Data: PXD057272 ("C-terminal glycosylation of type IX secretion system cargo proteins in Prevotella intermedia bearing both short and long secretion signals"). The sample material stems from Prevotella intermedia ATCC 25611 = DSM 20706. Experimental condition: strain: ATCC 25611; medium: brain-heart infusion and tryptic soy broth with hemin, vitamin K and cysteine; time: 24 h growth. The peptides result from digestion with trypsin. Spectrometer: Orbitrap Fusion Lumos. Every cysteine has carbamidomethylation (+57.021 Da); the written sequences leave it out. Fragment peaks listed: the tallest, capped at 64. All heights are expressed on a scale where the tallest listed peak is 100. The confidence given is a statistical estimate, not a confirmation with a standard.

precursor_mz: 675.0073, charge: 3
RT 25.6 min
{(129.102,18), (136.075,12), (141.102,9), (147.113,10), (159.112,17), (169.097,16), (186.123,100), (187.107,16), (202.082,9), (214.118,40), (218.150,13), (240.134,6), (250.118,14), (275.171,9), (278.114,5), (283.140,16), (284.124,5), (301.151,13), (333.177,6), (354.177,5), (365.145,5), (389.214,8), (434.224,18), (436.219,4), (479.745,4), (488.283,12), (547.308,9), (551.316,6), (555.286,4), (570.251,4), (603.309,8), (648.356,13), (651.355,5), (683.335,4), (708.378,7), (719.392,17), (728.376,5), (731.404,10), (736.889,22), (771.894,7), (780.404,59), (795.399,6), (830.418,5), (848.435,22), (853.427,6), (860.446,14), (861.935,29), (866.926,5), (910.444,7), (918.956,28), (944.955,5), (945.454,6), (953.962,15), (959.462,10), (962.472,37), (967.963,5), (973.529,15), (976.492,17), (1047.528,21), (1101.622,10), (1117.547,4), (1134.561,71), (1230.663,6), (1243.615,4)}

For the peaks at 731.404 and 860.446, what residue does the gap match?
With a residue mass of 129.043, glutamate (E) matches the gap of 129.042.

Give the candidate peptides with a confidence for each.
1. VSNYSGNAEKIEKDVNGAK [0.99]

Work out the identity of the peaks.
- 186.12: int VN-CO
- 780.40: y15++
- 214.12: int VN
- 962.47: y18++
- 861.94: y16++
- 918.96: y17++
- 736.89: y14++
- 129.10: y1-H2O
- 159.11: a2
- 283.14: b3-H2O
- 169.10: b2-H2O
- 187.11: b2
- 953.96: y18-NH3++
- 973.53: y9
- 860.45: y8
- 250.12: int NY-CO
- 301.15: b3
- 218.15: y2
- 488.28: y5
- 136.08: imm Y
- 147.11: y1
- 1101.62: y10
- 731.40: y7
- 275.17: y3
- 202.08: int SN
- 389.21: y4
- 603.31: y6
- 910.44: y17-NH3++
- 771.89: y15-NH3++
- 708.38: y13++
- 853.43: y16-NH3++
- 551.32: y10++
- 1230.66: y11
- 284.12: b3-NH3
- 728.38: y14-NH3++
- 651.36: y12++
- 278.11: int NY
- 365.15: int SNY

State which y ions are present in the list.
y1, y2, y3, y4, y5, y6, y7, y8, y9, y10, y11, y12, y13, y14, y15, y16, y17 and y18.

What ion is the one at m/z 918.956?
m/z 918.956 = y17++; the last 17 residues (NYSGNAEKIEKDVNGAK), charge 2+.

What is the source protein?
Copper resistance protein NlpE (CTI18_00645, A0A2G8I944), residues 86 to 104; the same sequence is also encoded elsewhere (other genes: 3).